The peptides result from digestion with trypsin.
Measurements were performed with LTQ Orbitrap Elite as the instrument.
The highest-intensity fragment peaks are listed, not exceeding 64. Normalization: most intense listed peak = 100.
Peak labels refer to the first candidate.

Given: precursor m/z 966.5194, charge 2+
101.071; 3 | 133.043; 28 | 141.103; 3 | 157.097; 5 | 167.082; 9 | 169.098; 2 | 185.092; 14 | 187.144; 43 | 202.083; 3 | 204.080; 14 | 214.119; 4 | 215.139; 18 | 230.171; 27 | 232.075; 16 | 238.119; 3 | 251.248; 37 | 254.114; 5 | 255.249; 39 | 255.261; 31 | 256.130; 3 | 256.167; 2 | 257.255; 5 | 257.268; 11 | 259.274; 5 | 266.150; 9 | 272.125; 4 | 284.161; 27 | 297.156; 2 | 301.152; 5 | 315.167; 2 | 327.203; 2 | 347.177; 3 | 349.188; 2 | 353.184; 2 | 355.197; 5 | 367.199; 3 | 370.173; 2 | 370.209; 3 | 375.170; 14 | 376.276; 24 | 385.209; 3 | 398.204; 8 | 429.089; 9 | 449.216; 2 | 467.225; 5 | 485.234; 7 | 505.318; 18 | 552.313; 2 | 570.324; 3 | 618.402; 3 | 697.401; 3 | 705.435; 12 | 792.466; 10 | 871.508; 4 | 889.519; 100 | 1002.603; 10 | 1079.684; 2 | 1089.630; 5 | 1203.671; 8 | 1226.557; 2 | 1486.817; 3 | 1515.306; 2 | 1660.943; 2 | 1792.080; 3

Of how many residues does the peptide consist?
It has 16 residues.

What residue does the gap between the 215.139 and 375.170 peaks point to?
Measured gap 160.031 versus residue mass 160.031: a match to cysteine (C) with carbamidomethylation.

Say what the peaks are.
immonium C(cam) (133.043), internal-AP-CO (141.103), internal-PS-CO (157.097), internal-PS-H2O (167.082), internal-AP (169.098), internal-PS (185.092), a2 (187.144), internal-NS (202.083), internal-C[Carbamidomethyl]A-CO (204.080), internal-VN (214.119), b2 (215.139), tag ion (230.171), internal-C[Carbamidomethyl]A (232.075), internal-APS-H2O (238.119), internal-PSS-H2O (254.114), internal-APS (256.130), internal-PSV-H2O (266.150), internal-PSS (272.125), internal-PSV (284.161), internal-NSL-H2O (297.156), internal-SVN (301.152), internal-NSL (315.167), a3 (347.177), internal-APSV (355.197), b3 (375.170), y1 (376.276), internal-SLPS (385.209), internal-PSVN (398.204), internal-PSVNS (485.234), y2 (505.318), y3 (618.402), y4 (705.435), y5 (792.466), y6-H2O (871.508), y6 (889.519), y7 (1002.603), y8 (1089.630), y9 (1203.671)

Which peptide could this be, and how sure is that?
TIC[Carbamidomethyl]APSVNSLPSSIEK[TMT6plex]
Estimated confidence: 99%
Runners-up: none